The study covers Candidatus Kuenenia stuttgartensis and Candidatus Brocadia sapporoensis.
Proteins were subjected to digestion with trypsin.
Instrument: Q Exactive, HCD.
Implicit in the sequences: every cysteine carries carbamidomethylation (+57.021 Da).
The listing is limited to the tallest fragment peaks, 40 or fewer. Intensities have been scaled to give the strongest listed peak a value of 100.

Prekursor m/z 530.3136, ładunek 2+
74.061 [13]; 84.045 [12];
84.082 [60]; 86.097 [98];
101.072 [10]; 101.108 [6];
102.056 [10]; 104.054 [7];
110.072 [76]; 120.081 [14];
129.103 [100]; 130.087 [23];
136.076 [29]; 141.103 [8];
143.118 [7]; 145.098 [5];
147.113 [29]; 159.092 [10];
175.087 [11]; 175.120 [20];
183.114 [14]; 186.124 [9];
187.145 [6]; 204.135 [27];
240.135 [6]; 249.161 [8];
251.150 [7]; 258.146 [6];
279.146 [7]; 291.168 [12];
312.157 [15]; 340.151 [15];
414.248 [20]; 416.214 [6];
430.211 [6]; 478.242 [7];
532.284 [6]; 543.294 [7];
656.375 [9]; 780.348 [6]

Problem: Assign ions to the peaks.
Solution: 129.103 = y1-H2O | 86.097 = imm. L/I | 84.082 = imm. K-NH3 | 147.113 = y1 | 204.135 = y2 | 130.087 = y1-NH3 | 74.061 = imm. T | 291.168 = y3 | 656.375 = b6 | 186.124 = y2-H2O | 543.294 = b5 | 430.211 = b4 | 240.135 = internal LSG-H2O | 101.108 = imm. K | 258.146 = internal LSG

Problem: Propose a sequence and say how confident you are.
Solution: RGTDILLSGK [0.99]

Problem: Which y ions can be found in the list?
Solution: y1, y2 and y3.